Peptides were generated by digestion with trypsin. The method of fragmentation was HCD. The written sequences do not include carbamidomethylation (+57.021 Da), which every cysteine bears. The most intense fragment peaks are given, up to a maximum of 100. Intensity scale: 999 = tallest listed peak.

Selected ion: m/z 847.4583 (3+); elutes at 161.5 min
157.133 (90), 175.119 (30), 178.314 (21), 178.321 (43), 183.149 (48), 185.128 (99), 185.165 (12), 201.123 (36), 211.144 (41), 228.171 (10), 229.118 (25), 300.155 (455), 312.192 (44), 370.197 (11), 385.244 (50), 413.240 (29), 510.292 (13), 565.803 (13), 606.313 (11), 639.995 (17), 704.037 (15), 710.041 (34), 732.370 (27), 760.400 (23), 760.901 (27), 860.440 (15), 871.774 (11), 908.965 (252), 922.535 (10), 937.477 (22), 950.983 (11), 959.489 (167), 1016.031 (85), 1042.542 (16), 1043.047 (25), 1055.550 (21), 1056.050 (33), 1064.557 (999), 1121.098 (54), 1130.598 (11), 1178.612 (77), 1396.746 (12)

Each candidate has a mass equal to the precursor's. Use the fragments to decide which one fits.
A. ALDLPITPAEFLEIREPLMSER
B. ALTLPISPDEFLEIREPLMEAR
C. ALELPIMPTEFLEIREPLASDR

ALDLPITPAEFLEIREPLMSER, candidate A.

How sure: 90%
Assignments: 157.133 (a2); 175.119 (y1); 183.149 (int. LP-CO); 185.128 (b2); 201.123 (int. LD-CO); 211.144 (int. LP); 229.118 (int. LD); 300.155 (b3); 312.192 (int. PIT); 385.244 (a4); 413.240 (b4); 510.292 (b5); 565.803 (y9^2); 732.370 (y6); 760.400 (y12^2); 760.901 (y12^2 iso1); 860.440 (y14^2); 908.965 (y15^2); 950.983 (y16-NH3^2); 959.489 (y16^2); 1016.031 (y17^2); 1055.550 (y18-H2O^2); 1056.050 (y18-NH3^2); 1064.557 (y18^2); 1121.098 (y19^2); 1130.598 (y9); 1178.612 (y20^2)